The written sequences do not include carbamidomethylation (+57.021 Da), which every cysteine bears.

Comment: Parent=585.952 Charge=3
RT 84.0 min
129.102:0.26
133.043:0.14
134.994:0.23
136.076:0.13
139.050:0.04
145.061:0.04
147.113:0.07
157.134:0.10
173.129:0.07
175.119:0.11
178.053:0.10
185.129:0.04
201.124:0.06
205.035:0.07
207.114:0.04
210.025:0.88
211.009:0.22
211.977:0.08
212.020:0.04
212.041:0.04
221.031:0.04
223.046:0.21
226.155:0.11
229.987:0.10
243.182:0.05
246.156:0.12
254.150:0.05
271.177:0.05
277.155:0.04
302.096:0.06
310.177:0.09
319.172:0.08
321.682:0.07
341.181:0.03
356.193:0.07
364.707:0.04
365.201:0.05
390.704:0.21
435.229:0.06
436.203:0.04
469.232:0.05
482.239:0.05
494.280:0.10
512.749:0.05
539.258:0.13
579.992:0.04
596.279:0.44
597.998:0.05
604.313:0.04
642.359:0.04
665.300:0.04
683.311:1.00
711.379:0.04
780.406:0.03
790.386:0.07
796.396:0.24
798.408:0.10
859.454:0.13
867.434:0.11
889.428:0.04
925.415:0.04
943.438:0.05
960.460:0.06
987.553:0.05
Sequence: R[Deamidated]ISIGGGSCAISGGYGSR - 0.85
PTMs: citrullination on R1; Elemental formula: C71H118N24O26S; Backbone bonds with an ion: 11 of 17; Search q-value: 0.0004; Observed mass: 1754.834 Da; Order taken from the database: R1-I2, S3-G7, G16-S17
Fragment ions: 133.043 imm. C(cam), 136.076 imm. Y, 145.061 internal GS, 157.134 internal AI-CO, 173.129 internal IS-CO, 175.119 y1, 185.129 internal AI, 201.124 internal IS, 243.182 a2, 254.150 b2-NH3, 271.177 b2, 319.172 y3, 321.682 b7^2+, 341.181 b3-NH3, 356.193 b8-H2O^2+, 365.201 b8^2+, 482.239 y4, 539.258 y5, 596.279 y6, 642.359 b7, 665.300 y7-H2O, 683.311 y7, 711.379 b8-H2O, 796.396 y8, 867.434 y9, 889.428 b9, 943.438 b10-NH3, 960.460 b10

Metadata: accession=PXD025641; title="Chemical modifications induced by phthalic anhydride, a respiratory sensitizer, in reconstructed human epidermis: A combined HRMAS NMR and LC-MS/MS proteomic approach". Biological source: Homo sapiens. The sample: material: reconstructed human epidermis. Protease for the digest: trypsin. Spectra were acquired on Q Exactive HF.